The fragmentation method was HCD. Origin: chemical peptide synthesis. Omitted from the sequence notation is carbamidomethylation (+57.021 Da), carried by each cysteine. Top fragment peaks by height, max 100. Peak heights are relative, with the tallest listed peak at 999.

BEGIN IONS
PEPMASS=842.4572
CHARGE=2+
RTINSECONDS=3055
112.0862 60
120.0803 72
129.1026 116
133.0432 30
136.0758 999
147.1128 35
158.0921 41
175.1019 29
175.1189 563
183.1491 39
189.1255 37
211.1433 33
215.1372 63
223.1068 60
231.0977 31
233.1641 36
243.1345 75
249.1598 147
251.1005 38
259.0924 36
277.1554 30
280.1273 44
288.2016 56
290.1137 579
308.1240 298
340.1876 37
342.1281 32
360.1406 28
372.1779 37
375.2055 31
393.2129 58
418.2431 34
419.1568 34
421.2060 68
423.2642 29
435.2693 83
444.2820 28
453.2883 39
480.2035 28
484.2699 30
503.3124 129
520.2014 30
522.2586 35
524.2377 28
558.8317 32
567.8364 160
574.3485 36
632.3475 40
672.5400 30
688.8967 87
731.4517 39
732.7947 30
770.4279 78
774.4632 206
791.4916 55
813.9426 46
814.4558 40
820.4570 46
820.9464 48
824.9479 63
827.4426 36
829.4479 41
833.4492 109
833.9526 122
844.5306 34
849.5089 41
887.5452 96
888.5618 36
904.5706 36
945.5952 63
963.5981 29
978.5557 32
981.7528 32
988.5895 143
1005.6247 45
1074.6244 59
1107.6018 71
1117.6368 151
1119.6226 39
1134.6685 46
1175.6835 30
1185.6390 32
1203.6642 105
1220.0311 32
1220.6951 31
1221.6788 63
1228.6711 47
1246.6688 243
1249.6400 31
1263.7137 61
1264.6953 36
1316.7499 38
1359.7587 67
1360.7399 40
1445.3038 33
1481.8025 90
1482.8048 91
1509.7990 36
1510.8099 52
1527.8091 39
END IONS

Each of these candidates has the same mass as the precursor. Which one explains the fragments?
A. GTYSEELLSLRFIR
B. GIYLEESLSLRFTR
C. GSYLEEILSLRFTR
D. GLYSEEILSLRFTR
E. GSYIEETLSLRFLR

Selected: E, GSYIEETLSLRFLR.

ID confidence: confident
Identified fragments: imm. R-NH3 = 112.09 | imm. F = 120.08 | imm. Y = 136.08 | y1-NH3 = 158.09 | y1 = 175.12 | int(TL) = 215.14 | int(SY-CO) = 223.11 | int(ET) = 231.10 | int(IE) = 243.13 | int(YI-CO) = 249.16 | int(SY) = 251.10 | int(EE) = 259.09 | int(YI) = 277.16 | a3 = 280.13 | y2 = 288.20 | b3-H2O = 290.11 | b3 = 308.12 | int(EET-H2O) = 342.13 | int(EET) = 360.14 | int(IEE) = 372.18 | a4 = 393.21 | y3-NH3 = 418.24 | b4 = 421.21 | y3 = 435.27 | y7-NH3++ = 444.28 | y8++ = 503.31 | y9-H2O++ = 558.83 | y9++ = 567.84 | y4-NH3 = 574.35 | y10++ = 632.35 | y11++ = 688.90 | y12++ = 770.43 | y6-NH3 = 774.46 | y6 = 791.49 | y13++ = 813.94 | parent-H2O++ = 833.45 | parent-NH3++ = 833.95 | y7-NH3 = 887.55 | y7 = 904.57 | y8-NH3 = 988.59 | y8 = 1005.62 | y9-NH3 = 1117.64 | y9 = 1134.67 | y10-NH3 = 1246.67 | b11 = 1249.64 | y10 = 1263.71 | y11-NH3 = 1359.76 | a13 = 1481.80 | a13 13C = 1482.80 | b13 = 1509.80 | b13 13C = 1510.81